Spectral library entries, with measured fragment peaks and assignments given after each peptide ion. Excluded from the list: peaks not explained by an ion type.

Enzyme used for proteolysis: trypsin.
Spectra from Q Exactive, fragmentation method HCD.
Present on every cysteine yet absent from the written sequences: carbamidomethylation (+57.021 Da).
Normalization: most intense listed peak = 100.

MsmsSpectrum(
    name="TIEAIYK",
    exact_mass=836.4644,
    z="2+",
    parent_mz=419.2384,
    mass=[74.061,84.045,84.081,86.097,102.055,129.102,130.086,136.075,147.112,173.092,183.076,187.144,197.128,201.087,215.138,243.133,292.165,296.159,310.175,314.170,423.259,494.296,605.327,623.338,736.421],
    y=[12.7,5.6,8.2,44.0,1.8,11.4,5.3,11.0,13.6,1.2,1.4,100.0,1.4,11.6,10.2,1.5,2.7,1.6,23.9,9.8,2.9,4.9,2.8,15.1,1.1],
    ann=["a1","immonium E-H2O","immonium K-NH3","immonium L/I","immonium E","y1-H2O","y1-NH3","immonium Y","y1","int(EA-CO)","int(EA-H2O)","a2","b2-H2O","int(EA)","b2","int(IE)","y2-H2O","int(IEA-H2O)","y2","int(IEA)","y3","y4","y5-H2O","y5","y6"]
)
Chance of being right: 99%

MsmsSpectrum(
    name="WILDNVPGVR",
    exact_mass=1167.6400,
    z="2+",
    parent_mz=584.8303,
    mass=[86.097,87.056,155.081,159.092,169.134,175.119,197.128,199.180,201.123,227.175,229.118,254.150,272.176,300.171,343.161,411.235,428.261,527.330,641.372,756.399,869.484,982.568],
    y=[100.0,3.9,2.3,30.0,3.4,11.8,5.9,28.6,4.0,26.6,2.7,2.4,76.5,15.3,2.7,11.5,24.8,4.6,20.8,19.8,61.3,8.8],
    ann=["immonium L/I","immonium N","int(PG)","immonium W","int(VP-CO)","y1","int(VP)","int(IL-CO)","int(LD-CO)","int(IL)","int(LD)","int(VPG)","a2","b2","int(LDN)","y4-NH3","y4","y5","y6","y7","y8","y9"]
)
Chance of being right: 99%